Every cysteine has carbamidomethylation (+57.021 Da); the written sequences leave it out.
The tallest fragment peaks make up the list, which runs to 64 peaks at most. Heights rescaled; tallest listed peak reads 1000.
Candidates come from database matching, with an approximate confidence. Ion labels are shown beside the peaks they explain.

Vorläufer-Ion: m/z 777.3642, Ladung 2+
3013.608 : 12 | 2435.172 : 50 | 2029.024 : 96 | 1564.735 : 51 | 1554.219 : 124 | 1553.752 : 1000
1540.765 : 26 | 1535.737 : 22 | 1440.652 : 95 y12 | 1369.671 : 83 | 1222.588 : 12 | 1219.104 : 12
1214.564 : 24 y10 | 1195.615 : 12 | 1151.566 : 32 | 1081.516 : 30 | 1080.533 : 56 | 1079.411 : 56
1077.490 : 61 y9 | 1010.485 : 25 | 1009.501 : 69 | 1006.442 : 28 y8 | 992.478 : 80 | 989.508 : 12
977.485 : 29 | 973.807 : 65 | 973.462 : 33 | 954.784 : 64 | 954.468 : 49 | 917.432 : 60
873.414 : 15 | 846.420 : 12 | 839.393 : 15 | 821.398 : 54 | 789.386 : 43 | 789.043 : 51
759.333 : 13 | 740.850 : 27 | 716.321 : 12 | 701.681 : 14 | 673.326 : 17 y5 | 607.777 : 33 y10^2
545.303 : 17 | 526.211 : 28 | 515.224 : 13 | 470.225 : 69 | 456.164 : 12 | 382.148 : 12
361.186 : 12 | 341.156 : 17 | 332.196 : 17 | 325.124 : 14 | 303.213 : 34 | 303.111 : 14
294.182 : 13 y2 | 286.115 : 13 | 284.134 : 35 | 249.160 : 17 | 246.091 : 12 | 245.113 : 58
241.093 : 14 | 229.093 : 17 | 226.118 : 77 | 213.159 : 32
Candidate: LPEHAFADESYFK
Confidence: 0.90
Modifications: none
Formula: C73H100N16O22
Monoisotopic mass: 1552.7198 Da
Precursor mass error: -3.8 ppm
Intensity explained: 8%
Cleavages seen: 6 of 12
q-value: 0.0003
Protein match: Large ribosomal subunit protein eL6 (NEMVEDRAFT_v1g236919, A7S4S4)
Species: Nematostella vectensis
Measured neutral mass: 1552.714 Da

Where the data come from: The sample originates from Nematostella vectensis. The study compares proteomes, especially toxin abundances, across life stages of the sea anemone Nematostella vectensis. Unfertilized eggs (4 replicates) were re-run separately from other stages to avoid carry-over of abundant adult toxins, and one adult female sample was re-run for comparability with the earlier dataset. Enzyme used for proteolysis: trypsin. Instrument: Q Exactive. Fragment peaks have been charge-reduced to 1+ wherever their charge could be determined.